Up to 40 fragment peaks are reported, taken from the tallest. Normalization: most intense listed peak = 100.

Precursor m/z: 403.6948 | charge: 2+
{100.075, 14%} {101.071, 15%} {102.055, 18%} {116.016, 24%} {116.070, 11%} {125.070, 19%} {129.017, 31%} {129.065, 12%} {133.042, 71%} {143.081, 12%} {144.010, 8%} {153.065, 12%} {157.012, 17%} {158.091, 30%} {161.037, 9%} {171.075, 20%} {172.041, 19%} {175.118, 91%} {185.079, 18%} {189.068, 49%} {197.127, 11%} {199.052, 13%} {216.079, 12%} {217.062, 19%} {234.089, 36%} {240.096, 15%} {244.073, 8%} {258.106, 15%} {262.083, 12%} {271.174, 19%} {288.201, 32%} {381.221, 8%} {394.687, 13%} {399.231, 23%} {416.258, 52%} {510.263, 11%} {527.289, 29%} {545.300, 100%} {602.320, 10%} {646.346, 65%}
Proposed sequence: TAGEC(+57.02)IR
Conf.: toss-up, 60%
Peaks accounted for: 102.055 = imm(E), 133.042 = imm(C(cam)), 158.091 = y1-NH3, 175.118 = y1, 271.174 = y2-NH3, 288.201 = y2, 394.687 = p-H2O^2

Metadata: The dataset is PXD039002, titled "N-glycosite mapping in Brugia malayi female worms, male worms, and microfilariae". In terms of species, the sample is from Brugia malayi. Sample details: material: whole worms; time: adult male; treatment: PNGase F deglycosylation in 18O water; extract: total tryptic peptides (no enrichment). Protein digestion was performed with trypsin. Instrument used: Q Exactive.